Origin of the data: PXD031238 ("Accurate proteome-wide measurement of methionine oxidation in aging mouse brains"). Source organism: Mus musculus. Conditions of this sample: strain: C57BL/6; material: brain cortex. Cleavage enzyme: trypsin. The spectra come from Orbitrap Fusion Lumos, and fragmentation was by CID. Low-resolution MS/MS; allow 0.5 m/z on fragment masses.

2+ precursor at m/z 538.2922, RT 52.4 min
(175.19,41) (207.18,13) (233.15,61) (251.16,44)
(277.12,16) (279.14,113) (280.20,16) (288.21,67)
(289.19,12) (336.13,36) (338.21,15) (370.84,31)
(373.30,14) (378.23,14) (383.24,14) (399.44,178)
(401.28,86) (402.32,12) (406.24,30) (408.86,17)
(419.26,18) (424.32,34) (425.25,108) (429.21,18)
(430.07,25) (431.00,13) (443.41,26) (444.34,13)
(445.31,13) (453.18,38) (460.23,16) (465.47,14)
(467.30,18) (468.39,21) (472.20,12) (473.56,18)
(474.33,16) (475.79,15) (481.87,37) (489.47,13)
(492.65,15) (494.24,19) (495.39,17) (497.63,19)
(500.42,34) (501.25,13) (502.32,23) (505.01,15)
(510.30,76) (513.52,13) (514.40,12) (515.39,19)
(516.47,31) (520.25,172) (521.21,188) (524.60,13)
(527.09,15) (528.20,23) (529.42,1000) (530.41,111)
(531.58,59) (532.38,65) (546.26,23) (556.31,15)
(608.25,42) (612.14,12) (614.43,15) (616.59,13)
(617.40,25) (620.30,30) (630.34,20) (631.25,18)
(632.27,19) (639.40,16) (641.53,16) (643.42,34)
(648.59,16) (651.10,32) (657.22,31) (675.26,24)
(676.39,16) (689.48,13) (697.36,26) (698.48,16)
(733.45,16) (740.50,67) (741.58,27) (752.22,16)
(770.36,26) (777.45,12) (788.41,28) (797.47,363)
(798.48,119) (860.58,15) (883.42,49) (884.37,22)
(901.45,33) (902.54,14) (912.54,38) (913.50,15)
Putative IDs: {"YDGPIEILR": 0.99}
Mods: none | Molecular formula: C49H78N12O15 | Calculated monoisotopic mass: 1074.5710 Da | Share of listed intensity explained: 55% | Backbone bonds with an ion: 8 of 8 | Source protein: Gamma-aminobutyric acid receptor subunit alpha-4 (Gabra4, Q9D6F4) | Residues: 110-118 | Neutral mass: 1074.570 Da | Stretches of unproven order: none
Fragment annotation:
175.19  y1
288.21  y2
401.28  y3
643.42  y5
740.50  y6
370.84  y6 2+
797.47  y7
399.44  y7 2+
912.54  y8
279.14  b2
336.13  b3
546.26  b5
675.26  b6
788.41  b7
901.45  b8
528.20  b5-H2O
657.22  b6-H2O
770.36  b7-H2O
883.42  b8-H2O
251.16  a2
529.42  precursor-H2O 2+
402.32  y3 iso1
741.58  y6 iso1
798.48  y7 iso1
884.37  b8-H2O iso1
902.54  b8 iso1
913.50  y8 iso1